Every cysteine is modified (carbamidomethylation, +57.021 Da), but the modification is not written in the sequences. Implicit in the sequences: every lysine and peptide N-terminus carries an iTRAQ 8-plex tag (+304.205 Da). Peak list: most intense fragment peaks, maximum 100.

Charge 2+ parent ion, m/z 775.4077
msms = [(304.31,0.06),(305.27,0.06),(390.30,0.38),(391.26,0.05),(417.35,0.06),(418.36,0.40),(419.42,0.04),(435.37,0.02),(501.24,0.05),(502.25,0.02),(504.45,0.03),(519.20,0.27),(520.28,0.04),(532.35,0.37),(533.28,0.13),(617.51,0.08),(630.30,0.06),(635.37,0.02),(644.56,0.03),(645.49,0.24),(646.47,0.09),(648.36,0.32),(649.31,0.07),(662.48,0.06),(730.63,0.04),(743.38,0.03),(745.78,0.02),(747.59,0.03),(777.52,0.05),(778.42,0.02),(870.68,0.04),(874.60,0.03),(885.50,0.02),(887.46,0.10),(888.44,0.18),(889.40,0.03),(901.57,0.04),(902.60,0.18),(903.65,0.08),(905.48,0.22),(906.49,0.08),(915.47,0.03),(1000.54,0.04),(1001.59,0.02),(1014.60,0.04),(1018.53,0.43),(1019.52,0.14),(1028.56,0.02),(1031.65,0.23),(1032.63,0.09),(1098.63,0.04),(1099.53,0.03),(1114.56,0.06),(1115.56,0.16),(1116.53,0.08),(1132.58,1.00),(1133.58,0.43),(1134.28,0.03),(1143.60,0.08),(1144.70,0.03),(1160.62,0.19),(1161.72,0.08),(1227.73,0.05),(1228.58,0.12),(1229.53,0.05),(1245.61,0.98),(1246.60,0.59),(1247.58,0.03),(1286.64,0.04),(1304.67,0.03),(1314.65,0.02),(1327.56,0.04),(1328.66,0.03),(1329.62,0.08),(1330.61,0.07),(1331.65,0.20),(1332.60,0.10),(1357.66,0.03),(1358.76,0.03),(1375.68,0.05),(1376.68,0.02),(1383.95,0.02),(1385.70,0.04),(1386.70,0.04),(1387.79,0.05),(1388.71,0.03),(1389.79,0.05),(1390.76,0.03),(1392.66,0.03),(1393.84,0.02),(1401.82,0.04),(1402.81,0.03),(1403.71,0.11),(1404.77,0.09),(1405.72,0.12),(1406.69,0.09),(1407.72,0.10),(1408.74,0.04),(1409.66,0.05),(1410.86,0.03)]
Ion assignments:
  390.30 y4+
  391.26 y4+ 13C
  418.36 b1+
  419.42 b1+ 13C
  504.45 a2+
  519.20 y5+
  520.28 y5+ 13C
  532.35 b2+
  533.28 b2+ 13C
  617.51 a3+
  630.30 y6-H2O+
  645.49 b3+
  646.47 b3+ 13C
  648.36 y6+
  649.31 y6+ 13C
  874.60 a5+
  885.50 b5-NH3+
  887.46 y8-H2O+
  888.44 y8-NH3+
  889.40 y8-NH3+ 13C
  902.60 b5+
  903.65 b5+ 13C
  905.48 y8+
  906.49 y8+ 13C
  1000.54 y9-H2O+
  1014.60 b6-NH3+
  1018.53 y9+
  1019.52 y9+ 13C
  1031.65 b6+
  1032.63 b6+ 13C
  1114.56 y10-H2O+
  1115.56 y10-NH3+
  1116.53 y10-NH3+ 13C
  1132.58 y10+
  1133.58 y10+ 13C
  1143.60 b7-NH3+
  1144.70 b7-NH3+ 13C
  1160.62 b7+
  1161.72 b7+ 13C
  1286.64 b9-H2O+
  1304.67 b9+
  1357.66 b10-H2O+
  1358.76 b10-NH3+
  1375.68 b10+
  1376.68 b10+ 13C
Proposed peptide: LNLQEEEGSAR (high)
Mass error: -2.7 ppm; Observed mass: 1548.801 Da

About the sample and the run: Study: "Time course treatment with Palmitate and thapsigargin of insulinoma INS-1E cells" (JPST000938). The analysed material came from Rattus rattus. Sample details: material: INS-1E insulinoma cells; strain: INS-1E. The enzyme used for digestion was trypsin. Spectra were acquired by CID fragmentation; the instrument was LTQ Orbitrap Velos. The fragment scans are low resolution (about ±0.5 m/z).